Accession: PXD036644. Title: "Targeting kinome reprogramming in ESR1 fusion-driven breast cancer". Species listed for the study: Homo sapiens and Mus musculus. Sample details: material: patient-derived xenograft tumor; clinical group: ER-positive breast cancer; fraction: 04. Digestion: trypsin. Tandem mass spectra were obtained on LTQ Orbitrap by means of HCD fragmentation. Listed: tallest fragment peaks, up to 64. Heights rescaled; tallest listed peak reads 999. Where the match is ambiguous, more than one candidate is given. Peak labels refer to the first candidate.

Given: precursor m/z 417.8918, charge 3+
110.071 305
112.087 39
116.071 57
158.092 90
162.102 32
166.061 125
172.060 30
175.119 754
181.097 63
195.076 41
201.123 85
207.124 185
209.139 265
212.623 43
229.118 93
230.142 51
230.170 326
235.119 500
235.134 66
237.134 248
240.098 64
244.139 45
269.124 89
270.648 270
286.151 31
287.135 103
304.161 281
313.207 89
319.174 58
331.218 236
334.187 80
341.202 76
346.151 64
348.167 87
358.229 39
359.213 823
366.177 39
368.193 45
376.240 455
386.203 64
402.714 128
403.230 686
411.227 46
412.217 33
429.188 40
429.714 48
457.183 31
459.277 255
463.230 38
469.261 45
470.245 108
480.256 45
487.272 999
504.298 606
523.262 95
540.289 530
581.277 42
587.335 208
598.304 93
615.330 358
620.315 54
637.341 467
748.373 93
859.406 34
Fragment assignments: 110.071: imm. H, 112.087: imm. R-17, 158.092: y1-17, 175.119: y1, 201.123: internal-VE-28, 207.124: internal-PH-28, 209.139: internal-HV-28, 229.118: internal-VE, 230.170: intact tag, 235.119: internal-PH, 237.134: internal-HV, 270.648: y4(2+), 286.151: y2-18, 287.135: y2-17, 304.161: y2, 319.174: y5(2+), 331.218: a1, 334.187: internal-PHV, 348.167: internal-HVE-18, 359.213: b1, 366.177: internal-HVE, 386.203: y3-17, 403.230: y3, 412.217: p-17(3+), 459.277: a2, 463.230: internal-PHVE, 469.261: b2-18, 470.245: b2-17, 487.272: b2, 523.262: y4-17, 540.289: y4, 587.335: a3, 598.304: b3-17, 615.330: b3, 620.315: y5-17, 637.341: y5, 748.373: y6-17
Best match: [TMT6plex]-EQQPHVER (confidence 0.99)
Formula: C50[13C]4H87N16[15N]O17
Mass error: -2.8 ppm
Cleavages seen: 7 of 7
Source protein: Protein KHNYN (KHNYN, O15037)
Residues: 26-33
Organism: Homo sapiens
Observed mass: 1250.654 Da